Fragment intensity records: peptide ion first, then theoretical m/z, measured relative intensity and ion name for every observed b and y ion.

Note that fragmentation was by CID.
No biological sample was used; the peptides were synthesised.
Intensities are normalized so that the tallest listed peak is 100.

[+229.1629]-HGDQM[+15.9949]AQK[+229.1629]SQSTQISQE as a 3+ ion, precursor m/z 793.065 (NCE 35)
276.119/1 <y2>; 334.172/1 <b4²⁺>; 363.151/7 <y3>; 407.689/3 <b5²⁺>; 443.208/1 <b6²⁺>; 476.235/3 <y4>; 507.237/1 <b7²⁺>; 539.278/5 <b3>;
604.294/3 <y5>; 667.336/2 <b4>; 682.865/2 <y10²⁺>; 685.866/18 <b8²⁺>; 705.341/5 <y6>; 729.382/21 <b9²⁺>; 746.894/2 <y11²⁺>; 814.372/1 <b5>;
836.927/11 <b11²⁺>; 885.409/2 <b6>; 887.451/9 <b12²⁺>; 920.432/5 <y8>; 951.481/39 <b13²⁺>; 1005.984/4 <y16²⁺>; 1007.464/4 <y9>; 1008.023/100 <b14²⁺>;
1013.467/2 <b7>; 1051.539/19 <b15²⁺>

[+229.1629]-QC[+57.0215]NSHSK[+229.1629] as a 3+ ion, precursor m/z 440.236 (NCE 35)
300.687/20 <y3²⁺>; 344.203/9 <y4²⁺>; 358.229/5 <b1>; 376.276/29 <y1>; 401.224/9 <y5²⁺>; 428.700/96 <b5²⁺>; 463.308/100 <y2>; 472.216/29 <b6²⁺>;
481.240/17 <y6²⁺>; 518.259/6 <b2>; 600.367/16 <y3>; 632.302/16 <b3>; 687.399/2 <y4>; 719.334/31 <b4>; 801.442/1 <y5>

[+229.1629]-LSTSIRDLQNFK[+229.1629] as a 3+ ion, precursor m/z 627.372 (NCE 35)
343.254/16 <b1>; 376.276/32 <y1>; 430.286/11 <b2>; 444.279/13 <b6²⁺>; 501.793/63 <b7²⁺>; 523.344/32 <y2>; 531.334/8 <b3>; 558.335/8 <b8²⁺>;
575.333/5 <y7²⁺>; 637.387/34 <y3>; 675.391/11 <y9²⁺>; 679.385/13 <b10²⁺>; 725.914/18 <y10²⁺>; 731.450/24 <b5>; 752.920/13 <b11²⁺>; 765.446/16 <y4>;
769.430/100 <y11²⁺>; 878.530/32 <y5>; 993.557/11 <y6>; 1002.578/5 <b7>

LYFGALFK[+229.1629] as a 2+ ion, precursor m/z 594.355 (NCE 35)
277.155/7 <b2>; 354.236/1 <y4²⁺>; 376.276/75 <y1>; 424.223/6 <b3>; 456.281/46 <y6²⁺>; 481.245/26 <b4>; 523.344/100 <y2>; 537.813/19 <y7²⁺>;
552.282/41 <b5>; 636.428/28 <y3>; 665.366/55 <b6>; 707.465/6 <y4>; 764.487/20 <y5>; 812.434/46 <b7>; 911.555/10 <y6>

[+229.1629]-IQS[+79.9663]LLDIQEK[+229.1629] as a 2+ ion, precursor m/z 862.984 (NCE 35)
343.254/14 <b1>; 376.276/100 <y1>; 471.313/25 <b2>; 487.790/5 <y6²⁺>; 505.318/20 <y2>; 544.332/4 <y7²⁺>; 633.377/34 <y3>; 638.311/4 <b3>;
746.461/80 <y4>; 751.395/9 <b4>; 864.479/3 <b5>; 974.572/24 <y6>; 979.506/23 <b6>; 1087.656/31 <y7>; 1092.590/13 <b7>; 1220.649/8 <b8>;
1254.654/7 <y8>; 1349.692/11 <b9>; 1382.713/2 <y9>

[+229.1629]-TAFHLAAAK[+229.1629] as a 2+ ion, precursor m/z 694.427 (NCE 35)
331.218/19 <b1>; 343.695/2 <b4²⁺>; 376.276/43 <y1>; 400.237/2 <b5²⁺>; 402.255/30 <b2>; 420.269/3 <y6²⁺>; 435.755/3 <b6²⁺>; 447.313/40 <y2>;
471.274/1 <b7²⁺>; 493.803/2 <y7²⁺>; 506.793/5 <b8²⁺>; 518.350/54 <y3>; 529.321/3 <y8²⁺>; 549.323/56 <b3>; 589.387/100 <y4>; 702.471/45 <y5>;
799.466/60 <b5>; 839.530/57 <y6>; 870.503/40 <b6>; 941.541/27 <b7>; 986.598/28 <y7>; 1012.578/23 <b8>; 1057.636/14 <y8>

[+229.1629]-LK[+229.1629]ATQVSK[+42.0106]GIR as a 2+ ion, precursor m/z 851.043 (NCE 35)
288.203/1 <y2>; 301.685/2 <y5²⁺>; 343.254/14 <b1>; 345.224/9 <y3>; 351.219/1 <y6²⁺>; 465.772/1 <y8²⁺>; 501.291/21 <y9²⁺>; 515.330/11 <y4>;
550.366/28 <b6²⁺>; 593.882/16 <b7²⁺>; 602.362/31 <y5>; 678.934/41 <b8²⁺>; 679.919/54 <y10²⁺>; 700.512/61 <b2>; 701.430/30 <y6>; 707.445/100 <b9²⁺>;
763.987/83 <b10²⁺>; 771.549/53 <b3>; 829.489/100 <y7>; 872.597/10 <b4>; 930.537/46 <y8>; 1000.656/46 <b5>; 1001.574/89 <y9>; 1099.724/40 <b6>;
1186.756/21 <b7>; 1356.861/12 <b8>; 1358.832/44 <y10>; 1413.883/17 <b9>; 1526.967/43 <b10>

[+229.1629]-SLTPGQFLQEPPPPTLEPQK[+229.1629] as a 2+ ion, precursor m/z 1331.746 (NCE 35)
376.276/3 <y1>; 430.286/8 <b2>; 504.334/3 <y2>; 531.334/29 <b3>; 601.387/90 <y3>; 666.890/4 <y10²⁺>; 685.408/4 <b5>; 730.430/13 <y4>;
731.411/3 <y11²⁺>; 795.440/1 <y12²⁺>; 813.467/22 <b6>; 843.514/8 <y5>; 944.561/7 <y6>; 960.535/30 <b7>; 1041.614/17 <y7>; 1066.583/9 <y17²⁺>;
1073.619/36 <b8>; 1138.667/100 <y8>; 1173.649/8 <y19²⁺>; 1201.678/63 <b9>; 1235.720/67 <y9>; 1330.720/3 <b10>; 1332.772/23 <y10>; 1427.773/23 <b11>;
1461.815/11 <y11>; 1524.826/5 <b12>; 1589.874/5 <y12>; 1621.879/1 <b13>; 1702.958/6 <y13>; 1819.979/2 <b15>; 1850.026/5 <y14>; 1933.063/3 <b16>

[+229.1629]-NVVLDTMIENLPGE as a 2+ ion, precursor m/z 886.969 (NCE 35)
302.135/50 <y3>; 344.213/1 <b1>; 415.219/10 <y4>; 443.282/5 <b2>; 529.262/8 <y5>; 542.350/6 <b3>; 655.434/12 <b4>; 658.304/9 <y6>;
770.461/9 <b5>; 771.388/14 <y7>; 871.509/11 <b6>; 902.429/2 <y8>; 1002.549/10 <b7>; 1003.477/9 <y9>; 1115.633/21 <b8>; 1118.503/5 <y10>;
1231.588/3 <y11>; 1244.676/12 <b9>; 1330.656/2 <y12>; 1358.719/7 <b10>; 1471.803/100 <b11>

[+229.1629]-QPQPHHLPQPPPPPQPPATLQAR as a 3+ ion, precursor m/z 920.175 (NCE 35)
330.195/1 <y6²⁺>; 358.229/4 <b1>; 409.230/1 <b5²⁺>; 427.248/4 <y8²⁺>; 455.282/1 <b2>; 477.759/11 <b6²⁺>; 487.299/1 <y4>; 534.301/20 <b7²⁺>;
539.804/2 <y10²⁺>; 582.827/2 <b8²⁺>; 583.340/6 <b3>; 588.346/15 <y5>; 636.857/57 <y12²⁺>; 646.857/14 <b9²⁺>; 680.393/1 <b4>; 685.383/19 <y13²⁺>;
695.383/6 <b10²⁺>; 733.909/100 <y14²⁺>; 743.909/4 <b11²⁺>; 756.436/3 <y7>; 792.436/4 <b12²⁺>; 797.939/1 <y15²⁺>; 817.452/10 <b5>; 840.962/3 <b13²⁺>;
846.465/14 <y16²⁺>; 853.489/14 <y8>; 889.489/21 <b14²⁺>; 903.007/6 <y17²⁺>; 953.518/6 <b15²⁺>; 954.511/10 <b6>; 971.536/4 <y18²⁺>; 981.548/2 <y9>;
1002.044/1 <b16²⁺>; 1040.066/3 <y19²⁺>; 1050.571/1 <b17²⁺>; 1067.595/45 <b7>; 1078.600/8 <y10>; 1088.592/2 <y20²⁺>; 1136.613/1 <b19²⁺>; 1164.648/1 <b8>;
1175.653/8 <y11>; 1193.155/2 <b20²⁺>; 1201.148/9 <y22²⁺>; 1257.184/1 <b21²⁺>; 1272.706/11 <y12>; 1292.706/36 <b9>; 1369.759/9 <y13>; 1389.759/2 <b10>;
1466.811/11 <y14>; 1691.923/7 <y16>